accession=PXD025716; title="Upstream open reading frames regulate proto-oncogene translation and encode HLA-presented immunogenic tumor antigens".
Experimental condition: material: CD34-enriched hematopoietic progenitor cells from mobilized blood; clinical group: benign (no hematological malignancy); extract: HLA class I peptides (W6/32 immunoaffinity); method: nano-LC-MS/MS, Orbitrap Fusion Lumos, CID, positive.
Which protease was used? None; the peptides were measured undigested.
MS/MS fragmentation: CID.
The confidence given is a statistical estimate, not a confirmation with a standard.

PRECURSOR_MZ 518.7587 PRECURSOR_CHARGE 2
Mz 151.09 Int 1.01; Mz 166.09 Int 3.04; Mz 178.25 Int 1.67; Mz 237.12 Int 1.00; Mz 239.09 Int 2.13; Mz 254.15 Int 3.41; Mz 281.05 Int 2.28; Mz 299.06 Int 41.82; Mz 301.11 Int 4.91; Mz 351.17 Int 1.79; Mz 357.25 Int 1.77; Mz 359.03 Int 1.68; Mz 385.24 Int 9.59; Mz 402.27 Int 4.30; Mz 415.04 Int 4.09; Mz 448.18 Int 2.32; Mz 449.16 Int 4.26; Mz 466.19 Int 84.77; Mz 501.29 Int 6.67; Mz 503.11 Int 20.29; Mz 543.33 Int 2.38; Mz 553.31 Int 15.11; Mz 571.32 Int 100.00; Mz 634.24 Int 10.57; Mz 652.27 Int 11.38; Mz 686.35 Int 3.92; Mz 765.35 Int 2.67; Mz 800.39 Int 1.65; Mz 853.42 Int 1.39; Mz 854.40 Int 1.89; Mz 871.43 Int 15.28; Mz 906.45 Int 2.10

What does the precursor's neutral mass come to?
1035.503 Da, i.e. (m/z − 1.00728) × 2.

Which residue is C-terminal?
F (phenylalanine).

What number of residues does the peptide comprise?
A total of 9 residues.

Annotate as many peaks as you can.
166.09 (y1), 237.12 (y2), 254.15 (b3-H2O), 301.11 (int. DNA), 351.17 (y3), 357.25 (a4), 385.24 (b4), 448.18 (y4-H2O), 449.16 (y4-NH3), 466.19 (y4), 543.33 (a5), 553.31 (b5-H2O), 571.32 (b5), 652.27 (y5), 686.35 (b6), 765.35 (y6), 800.39 (b7), 853.42 (b8-H2O), 854.40 (b8-NH3), 871.43 (b8)

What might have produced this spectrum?
ATVLWDNAF
Assignment confidence: very strong

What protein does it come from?
Signal transducer and activator of transcription 5A (STAT5A, P42229), residues 480 to 488; number of other genes with the same peptide: 1.

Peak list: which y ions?
y1, y2, y3, y4, y5 and y6.

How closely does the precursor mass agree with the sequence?
The theoretical value, m/z 518.7585, yields a relative error of +0.3 ppm.